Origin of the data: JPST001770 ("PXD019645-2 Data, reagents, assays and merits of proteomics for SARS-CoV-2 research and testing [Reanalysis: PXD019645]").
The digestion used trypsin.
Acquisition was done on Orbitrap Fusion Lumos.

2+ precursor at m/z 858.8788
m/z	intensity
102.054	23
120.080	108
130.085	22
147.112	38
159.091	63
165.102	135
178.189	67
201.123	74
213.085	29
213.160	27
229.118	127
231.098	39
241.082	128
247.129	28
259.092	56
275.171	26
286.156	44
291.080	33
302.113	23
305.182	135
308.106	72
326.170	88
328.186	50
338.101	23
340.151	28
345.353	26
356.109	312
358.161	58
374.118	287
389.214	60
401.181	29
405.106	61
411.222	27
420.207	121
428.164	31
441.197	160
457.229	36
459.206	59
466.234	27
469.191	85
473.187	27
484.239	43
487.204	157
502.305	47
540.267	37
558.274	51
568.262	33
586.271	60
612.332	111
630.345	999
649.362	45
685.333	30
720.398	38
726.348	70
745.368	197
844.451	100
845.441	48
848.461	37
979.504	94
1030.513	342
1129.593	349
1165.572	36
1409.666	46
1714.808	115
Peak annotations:
mz,ion
147.11,y1 +K
275.17,y3 +GA
389.21,y4 +N
502.31,y5 +L
649.36,y6 +F
720.40,y7 +A
848.46,y8 +Q
979.50,y9 +M
1165.57,y10 +W
1409.67,y12 +ED
308.11,b2 +FC(cam)
130.09,y1-NH3
201.12,y2-NH3
102.05,Imm-E
120.08,Imm-F
159.09,Imm-W
Peptide: FC(cam)EDWMQAFLNGAK - strong, 90%
Modifications: carbamidomethylation on C2 | Elemental formula: C77H109N19O22S2 | Monoisotopic mass: 1715.7436 Da | Bond coverage: 10 of 13 | Order not fixed by the main ion series: F1-C2, E3-D4, G12-A13